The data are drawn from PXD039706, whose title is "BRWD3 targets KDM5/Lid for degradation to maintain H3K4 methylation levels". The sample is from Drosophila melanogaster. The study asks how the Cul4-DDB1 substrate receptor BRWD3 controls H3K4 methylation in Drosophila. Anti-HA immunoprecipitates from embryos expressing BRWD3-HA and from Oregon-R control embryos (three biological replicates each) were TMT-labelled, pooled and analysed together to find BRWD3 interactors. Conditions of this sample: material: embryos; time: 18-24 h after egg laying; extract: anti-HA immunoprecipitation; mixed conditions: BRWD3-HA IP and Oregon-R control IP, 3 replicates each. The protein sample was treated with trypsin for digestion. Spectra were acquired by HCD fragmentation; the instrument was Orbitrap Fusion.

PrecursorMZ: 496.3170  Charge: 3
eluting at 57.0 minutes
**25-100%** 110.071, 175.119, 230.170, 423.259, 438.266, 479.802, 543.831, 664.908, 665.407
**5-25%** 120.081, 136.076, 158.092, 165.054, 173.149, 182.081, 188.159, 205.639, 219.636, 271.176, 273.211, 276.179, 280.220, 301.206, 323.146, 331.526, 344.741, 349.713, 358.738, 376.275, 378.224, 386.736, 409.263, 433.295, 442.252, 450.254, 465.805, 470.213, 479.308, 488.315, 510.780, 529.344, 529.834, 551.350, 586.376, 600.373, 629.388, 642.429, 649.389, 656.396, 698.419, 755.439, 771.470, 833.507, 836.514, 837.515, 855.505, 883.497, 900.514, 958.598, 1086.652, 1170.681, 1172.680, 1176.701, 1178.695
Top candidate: (tmt)-K(tmt)EEIQLIR
P(correct): 99%
Other contenders: nothing close
Molecular formula: C61[13C]8H121N15[15N]2O18
Calculated monoisotopic mass: 1485.9285 Da
Backbone bonds with an ion: 7 of 7
Interpreted peaks:
y1-NH3: 158.092
y1: 175.119
intact tag: 230.170
y2-NH3: 271.176
b2++: 358.738
b3++: 423.259
b4++: 479.802
y4: 529.344
b5++: 543.831
b6++: 600.373
y5: 642.429
y6: 771.470
y7: 900.514
b4: 958.598
b5: 1086.652